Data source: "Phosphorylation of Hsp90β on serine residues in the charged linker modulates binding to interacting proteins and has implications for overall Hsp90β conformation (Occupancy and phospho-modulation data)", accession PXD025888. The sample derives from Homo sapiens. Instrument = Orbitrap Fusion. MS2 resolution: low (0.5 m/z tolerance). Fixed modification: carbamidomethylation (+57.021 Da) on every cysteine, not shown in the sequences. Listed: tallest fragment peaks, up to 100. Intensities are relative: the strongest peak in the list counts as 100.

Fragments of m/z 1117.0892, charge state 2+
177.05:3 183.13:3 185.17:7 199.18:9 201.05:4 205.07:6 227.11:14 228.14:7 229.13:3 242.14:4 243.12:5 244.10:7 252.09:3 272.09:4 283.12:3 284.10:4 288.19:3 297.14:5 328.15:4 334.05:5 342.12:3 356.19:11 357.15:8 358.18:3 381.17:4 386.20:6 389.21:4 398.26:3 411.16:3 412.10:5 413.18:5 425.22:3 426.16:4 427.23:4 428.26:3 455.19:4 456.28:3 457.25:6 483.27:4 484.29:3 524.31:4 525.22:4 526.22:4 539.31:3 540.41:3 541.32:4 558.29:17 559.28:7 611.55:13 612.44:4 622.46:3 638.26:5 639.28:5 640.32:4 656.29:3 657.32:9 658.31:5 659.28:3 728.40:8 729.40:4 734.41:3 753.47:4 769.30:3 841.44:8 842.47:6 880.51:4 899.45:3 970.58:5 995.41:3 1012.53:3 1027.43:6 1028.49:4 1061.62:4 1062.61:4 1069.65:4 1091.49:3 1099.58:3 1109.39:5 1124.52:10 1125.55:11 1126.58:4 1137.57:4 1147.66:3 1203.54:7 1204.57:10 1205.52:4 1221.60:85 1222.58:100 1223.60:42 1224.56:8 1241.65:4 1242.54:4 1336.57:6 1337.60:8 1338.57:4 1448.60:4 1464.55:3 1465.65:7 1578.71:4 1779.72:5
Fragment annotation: y1 at 185.17; y2 at 272.09; y3 at 386.20; y4 at 457.25; y5 at 558.29; y6 at 657.32; y7 at 728.40; y8 at 841.44; y9 at 970.58; y10 at 1027.43; y11 at 1124.52; y12 at 1221.60; y12²⁺ at 611.55; y13 at 1336.57; b2 at 227.11; b3 at 356.19; b4 at 455.19; b7 at 656.29; b10 at 1012.53; y12-H2O at 1203.54; y12-NH3 at 1204.57; b7-H2O at 638.26; b9-NH3 at 880.51; b10-NH3 at 995.41; b11-H2O at 1091.49; a2 at 199.18; a3 at 328.15; a4 at 427.23; y5+i at 559.28; y6+i at 658.31; y7+i at 729.40; y10+i at 1028.49; y12-NH3+i at 1205.52
Sequence: ILEVGGSLQDPPGELAVTANSR[Label:13C(6)15N(4)]
Match confidence: near certain, 99%
Next best: nothing close
Mods: a heavy SILAC label on R22
Elemental formula: C89[13C]6H159N23[15N]4O34
Matched intensity: 41%
Bond coverage: 17 of 21
Protein match: Protein unc-45 homolog A (UNC45A, Q9H3U1)
Observed mass: 2232.164 Da
Residues the ladder does not order: G5-S7, L8-Q9